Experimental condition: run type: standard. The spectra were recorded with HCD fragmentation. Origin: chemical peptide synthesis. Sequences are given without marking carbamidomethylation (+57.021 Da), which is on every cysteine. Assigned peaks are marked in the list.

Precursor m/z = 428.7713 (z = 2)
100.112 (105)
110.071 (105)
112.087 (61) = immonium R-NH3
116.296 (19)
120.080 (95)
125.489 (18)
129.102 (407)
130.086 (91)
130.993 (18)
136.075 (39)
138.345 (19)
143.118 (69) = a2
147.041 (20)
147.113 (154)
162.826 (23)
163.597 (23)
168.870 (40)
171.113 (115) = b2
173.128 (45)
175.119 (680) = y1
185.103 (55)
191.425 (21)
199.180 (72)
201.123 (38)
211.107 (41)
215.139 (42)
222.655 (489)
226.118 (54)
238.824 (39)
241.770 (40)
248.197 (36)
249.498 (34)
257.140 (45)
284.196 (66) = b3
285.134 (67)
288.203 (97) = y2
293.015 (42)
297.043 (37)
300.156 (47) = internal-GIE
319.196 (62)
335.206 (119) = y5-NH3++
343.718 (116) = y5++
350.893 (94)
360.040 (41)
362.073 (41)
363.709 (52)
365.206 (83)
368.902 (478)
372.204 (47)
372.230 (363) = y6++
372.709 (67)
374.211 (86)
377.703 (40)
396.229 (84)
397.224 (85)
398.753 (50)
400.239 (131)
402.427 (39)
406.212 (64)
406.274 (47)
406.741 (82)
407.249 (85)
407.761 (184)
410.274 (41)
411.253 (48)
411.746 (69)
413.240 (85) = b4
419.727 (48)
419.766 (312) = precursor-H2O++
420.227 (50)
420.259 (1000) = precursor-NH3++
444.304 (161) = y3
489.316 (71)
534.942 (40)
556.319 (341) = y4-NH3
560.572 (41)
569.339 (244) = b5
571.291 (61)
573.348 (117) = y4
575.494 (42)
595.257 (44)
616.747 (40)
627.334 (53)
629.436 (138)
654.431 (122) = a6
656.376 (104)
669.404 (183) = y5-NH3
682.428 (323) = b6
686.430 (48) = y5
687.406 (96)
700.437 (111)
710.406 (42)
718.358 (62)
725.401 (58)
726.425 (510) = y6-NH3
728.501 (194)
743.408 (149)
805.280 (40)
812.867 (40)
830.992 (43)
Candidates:
1. LGIERIR, 99%
PTMs: none | Theoretical neutral mass: 855.5290 Da | Mass error: -1.2 ppm | Share of listed intensity explained: 46% | Neutral mass: 855.528 Da | Order not fixed by the main ion series: none